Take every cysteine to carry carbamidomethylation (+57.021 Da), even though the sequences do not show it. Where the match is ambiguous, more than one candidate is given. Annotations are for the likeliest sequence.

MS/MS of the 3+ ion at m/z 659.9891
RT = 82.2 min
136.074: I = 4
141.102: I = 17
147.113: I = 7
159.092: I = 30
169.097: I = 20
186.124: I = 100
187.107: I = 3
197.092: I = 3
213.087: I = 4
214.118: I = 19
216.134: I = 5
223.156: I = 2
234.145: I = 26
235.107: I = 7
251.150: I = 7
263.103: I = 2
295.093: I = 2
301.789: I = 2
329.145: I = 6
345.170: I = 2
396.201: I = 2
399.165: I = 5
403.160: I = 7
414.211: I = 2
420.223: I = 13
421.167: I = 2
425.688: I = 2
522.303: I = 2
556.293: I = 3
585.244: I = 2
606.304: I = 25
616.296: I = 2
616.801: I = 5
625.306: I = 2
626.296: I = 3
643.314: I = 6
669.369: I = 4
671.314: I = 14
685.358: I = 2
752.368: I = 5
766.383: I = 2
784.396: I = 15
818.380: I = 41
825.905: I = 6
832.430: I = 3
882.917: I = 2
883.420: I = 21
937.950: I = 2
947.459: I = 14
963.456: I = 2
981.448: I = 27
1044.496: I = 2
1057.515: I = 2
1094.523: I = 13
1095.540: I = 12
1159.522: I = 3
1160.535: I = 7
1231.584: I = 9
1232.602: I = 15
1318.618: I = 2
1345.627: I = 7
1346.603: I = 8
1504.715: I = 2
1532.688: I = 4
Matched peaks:
mz,ion
147.113,y1 +K
234.145,y2 +S
420.223,y3 +W
606.304,y4 +W
818.380,y6 +PD
981.448,y7 +Y
1094.523,y8 +L
1231.584,y9 +H
616.296,y9^2
882.917,y14^2
214.118,b2 +NV
329.145,b3 +D
216.134,y2-18
197.092,b2-17
186.124,a2
213.087,internal PD
223.156,internal LH-28
235.107,internal DF-28
251.150,internal LH
263.103,internal DF
399.165,internal PDW
414.211,internal HLY
421.167,internal DFGT
585.244,internal PDWW
136.074,immonium Y
159.092,immonium W
Proposed peptide: NVDFGTLHLYPDWWSK (99%)
Modified residues: none; Theoretical neutral mass: 1976.9421 Da; Share of listed intensity explained: 61%; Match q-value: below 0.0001; Source protein: Mannan endo-1,4-beta-mannosidase A (SMACR_08144, A0A8S8ZGC8); Neutral mass: 1976.945 Da

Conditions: Organism(s): Sordaria macrospora. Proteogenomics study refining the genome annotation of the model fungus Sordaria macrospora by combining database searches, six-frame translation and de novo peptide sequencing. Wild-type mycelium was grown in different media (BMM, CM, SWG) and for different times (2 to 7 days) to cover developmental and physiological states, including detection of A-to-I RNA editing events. Sample details: strain: R19027 (wild type); genotype: wild type; genome: PRJNA391581; material: mycelium; time: 7 days; medium: BMM liquid medium; method: trypsin digestion, pH 8. Protein cleavage by trypsin.